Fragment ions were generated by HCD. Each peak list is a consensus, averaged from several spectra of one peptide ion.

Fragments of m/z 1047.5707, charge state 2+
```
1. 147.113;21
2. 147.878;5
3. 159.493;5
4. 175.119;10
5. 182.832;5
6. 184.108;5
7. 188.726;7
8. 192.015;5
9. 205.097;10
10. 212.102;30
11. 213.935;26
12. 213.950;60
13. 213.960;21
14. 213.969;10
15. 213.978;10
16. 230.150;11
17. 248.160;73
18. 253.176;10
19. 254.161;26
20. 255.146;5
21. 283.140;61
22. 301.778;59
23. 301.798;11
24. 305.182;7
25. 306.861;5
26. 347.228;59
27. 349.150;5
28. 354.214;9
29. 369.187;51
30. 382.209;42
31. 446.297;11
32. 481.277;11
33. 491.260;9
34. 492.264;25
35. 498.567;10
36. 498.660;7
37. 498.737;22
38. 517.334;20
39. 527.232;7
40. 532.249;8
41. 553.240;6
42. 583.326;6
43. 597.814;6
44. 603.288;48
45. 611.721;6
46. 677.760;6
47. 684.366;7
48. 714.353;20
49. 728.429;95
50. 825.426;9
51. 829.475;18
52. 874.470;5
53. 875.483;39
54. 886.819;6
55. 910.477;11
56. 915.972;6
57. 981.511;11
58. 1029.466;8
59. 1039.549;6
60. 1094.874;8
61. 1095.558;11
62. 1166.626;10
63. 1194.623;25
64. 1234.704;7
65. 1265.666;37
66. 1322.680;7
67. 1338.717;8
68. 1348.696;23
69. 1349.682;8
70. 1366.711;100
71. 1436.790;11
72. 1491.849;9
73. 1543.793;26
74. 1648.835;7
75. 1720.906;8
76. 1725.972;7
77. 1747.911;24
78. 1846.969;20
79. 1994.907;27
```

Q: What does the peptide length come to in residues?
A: Residue count: 20.

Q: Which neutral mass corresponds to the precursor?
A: By the relation M = (m/z − 1.00728) × 2, M is 2093.127 Da.

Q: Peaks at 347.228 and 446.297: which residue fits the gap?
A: That is a gap of 99.069, so it matches valine (V) (residue mass 99.068).

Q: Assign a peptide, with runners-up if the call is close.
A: RPDYAPPLANVATPNAVVTK
Est. probability: 99%

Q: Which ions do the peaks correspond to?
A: {"147.113": "y1 +K", "248.160": "y2 +T", "347.228": "y3 +V", "446.297": "y4 +V", "517.334": "y5 +A", "728.429": "y7 +PN", "829.475": "y8 +T", "1491.849": "y15", "254.161": "b2 +RP", "369.187": "b3 +D", "532.249": "b4 +Y", "603.288": "b5 +A", "910.477": "b8 +PPL", "981.511": "b9 +A", "1095.558": "b10 +N", "1194.623": "b11 +V", "597.814": "b11²⁺", "1265.666": "b12 +A", "1366.711": "b13 +T", "1648.835": "b16 +PNA", "1747.911": "b17 +V", "1846.969": "b18 +V", "230.150": "y2-H2O", "1348.696": "b13-H2O", "1349.682": "b13-NH3", "1166.626": "a11", "1338.717": "a13", "184.108": "internal PN-CO", "212.102": "internal PN", "283.140": "internal PNA", "382.209": "internal PNAV", "481.277": "internal PNAVV"}

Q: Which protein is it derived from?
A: Ribosomal RNA small subunit methyltransferase J (rsmJ, P68567), residues 219 to 238.

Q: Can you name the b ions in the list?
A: b2, b3, b4, b5, b8, b9, b10, b11, b12, b13, b16, b17 and b18.